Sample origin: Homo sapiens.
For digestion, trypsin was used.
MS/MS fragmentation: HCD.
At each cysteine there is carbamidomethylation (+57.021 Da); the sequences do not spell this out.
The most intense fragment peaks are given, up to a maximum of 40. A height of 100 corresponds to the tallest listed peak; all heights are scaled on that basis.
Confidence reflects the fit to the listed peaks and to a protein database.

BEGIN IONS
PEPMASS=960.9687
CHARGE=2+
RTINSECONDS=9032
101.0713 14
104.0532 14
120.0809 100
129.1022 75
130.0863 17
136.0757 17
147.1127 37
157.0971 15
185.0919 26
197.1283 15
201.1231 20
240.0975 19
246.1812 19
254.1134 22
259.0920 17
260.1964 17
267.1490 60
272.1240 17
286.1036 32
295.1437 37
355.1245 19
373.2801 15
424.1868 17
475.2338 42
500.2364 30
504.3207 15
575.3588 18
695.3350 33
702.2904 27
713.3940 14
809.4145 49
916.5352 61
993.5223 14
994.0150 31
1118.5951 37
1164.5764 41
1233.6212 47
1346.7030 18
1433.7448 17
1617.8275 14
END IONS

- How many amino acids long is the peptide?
  Peptide length = 18 residues.

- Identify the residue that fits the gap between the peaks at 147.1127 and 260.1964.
  The spacing comes out at 113.0837. That corresponds to leucine or isoleucine (L/I), residue mass 113.0841.

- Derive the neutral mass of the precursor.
  1919.923 Da [(m/z − 1.00728) × 2].

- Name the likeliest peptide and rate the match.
  DSTPSSLDSDPLMAMLLK (0.99)

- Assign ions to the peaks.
  imm M	104.0532
y1-H2O	129.1022
y1-NH3	130.0863
y1	147.1127
internal PSS-H2O	254.1134
y2	260.1964
internal PSS	272.1240
b3-H2O	286.1036
y3	373.2801
internal PSSLD	500.2364
y4	504.3207
y5	575.3588
y15++	809.4145
y8	916.5352
y10	1118.5951
y11	1233.6212
y12	1346.7030
y13	1433.7448
y15	1617.8275

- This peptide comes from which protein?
  Neuron navigator 1 (NAV1, Q8NEY1), residues 1835 to 1852.

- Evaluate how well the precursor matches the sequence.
  We calculate m/z 960.9683, so the error is +0.4 ppm.

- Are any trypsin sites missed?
  No site was missed.

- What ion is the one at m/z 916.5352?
  Peak at m/z 916.5352, assigned y8: the last 8 residues (PLMAMLLK), charge 1+.